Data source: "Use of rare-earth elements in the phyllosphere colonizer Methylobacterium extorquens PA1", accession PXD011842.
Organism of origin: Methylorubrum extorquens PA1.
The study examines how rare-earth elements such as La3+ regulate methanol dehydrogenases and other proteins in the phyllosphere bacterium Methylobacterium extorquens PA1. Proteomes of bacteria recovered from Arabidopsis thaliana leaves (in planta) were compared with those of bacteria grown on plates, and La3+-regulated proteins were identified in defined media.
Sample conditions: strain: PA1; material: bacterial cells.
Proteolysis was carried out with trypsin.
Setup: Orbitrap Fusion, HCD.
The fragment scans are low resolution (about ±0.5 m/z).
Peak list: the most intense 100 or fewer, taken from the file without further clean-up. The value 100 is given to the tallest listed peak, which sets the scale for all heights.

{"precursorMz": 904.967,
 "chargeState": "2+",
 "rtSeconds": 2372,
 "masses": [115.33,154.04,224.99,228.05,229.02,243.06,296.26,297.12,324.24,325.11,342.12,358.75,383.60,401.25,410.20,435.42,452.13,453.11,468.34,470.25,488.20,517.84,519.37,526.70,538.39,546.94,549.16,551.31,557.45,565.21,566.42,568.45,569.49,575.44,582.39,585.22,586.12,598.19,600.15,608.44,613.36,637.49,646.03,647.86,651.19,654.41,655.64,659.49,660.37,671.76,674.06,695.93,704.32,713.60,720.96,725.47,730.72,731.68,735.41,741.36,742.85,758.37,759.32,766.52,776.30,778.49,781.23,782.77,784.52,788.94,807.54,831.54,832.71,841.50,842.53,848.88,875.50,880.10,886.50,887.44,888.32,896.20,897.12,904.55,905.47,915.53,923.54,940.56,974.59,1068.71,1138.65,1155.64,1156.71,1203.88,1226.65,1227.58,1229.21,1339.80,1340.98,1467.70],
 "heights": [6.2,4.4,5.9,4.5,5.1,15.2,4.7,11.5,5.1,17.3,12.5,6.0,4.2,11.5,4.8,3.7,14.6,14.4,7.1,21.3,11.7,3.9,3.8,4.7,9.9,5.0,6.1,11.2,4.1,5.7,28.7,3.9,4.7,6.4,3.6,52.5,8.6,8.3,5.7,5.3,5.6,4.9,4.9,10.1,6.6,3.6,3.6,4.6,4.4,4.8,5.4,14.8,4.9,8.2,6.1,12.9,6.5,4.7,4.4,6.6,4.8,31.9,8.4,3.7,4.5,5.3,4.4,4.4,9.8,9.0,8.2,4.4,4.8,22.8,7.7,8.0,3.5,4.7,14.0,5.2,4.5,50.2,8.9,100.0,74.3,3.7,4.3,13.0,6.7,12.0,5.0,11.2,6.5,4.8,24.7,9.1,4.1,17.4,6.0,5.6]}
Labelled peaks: b2-H2O (224.99), b2 (243.06), b3-H2O (324.24), b3-NH3 (325.11), b3 (342.12), y3 (401.25), b4-H2O (452.13), b4 (470.25), y4 (488.20), b5-H2O (565.21), b5-NH3 (566.42), y5-NH3 (568.45), y5 (585.22), y5 iso1 (586.12), b6-NH3 (637.49), b6 (654.41), y6 or a7 (713.60), b7 (741.36), y7-H2O (766.52), y7 (784.52), y8 (841.50), y8 iso1 (842.53), precursor-H2O^2 (896.20), y9-NH3 (923.54), y9 (940.56), y11 (1068.71), y12 (1155.64), y12 iso1 (1156.71), y13 (1226.65), y13 iso1 (1227.58), y14 (1339.80), y14 iso1 (1340.98), y15 (1467.70)
Proposed peptides:
  QNVQIASGAVGAQPSPER (99%)
Mods: none | Chemical formula: C75H125N25O27 | Theoretical neutral mass: 1807.9177 Da | Matched intensity: 42% | Cleavages seen: 12 of 17 | Measured neutral mass: 1807.919 Da | Residues whose order the peaks leave open: Q1-N2, G8-A9, A12-Q13, P16-R18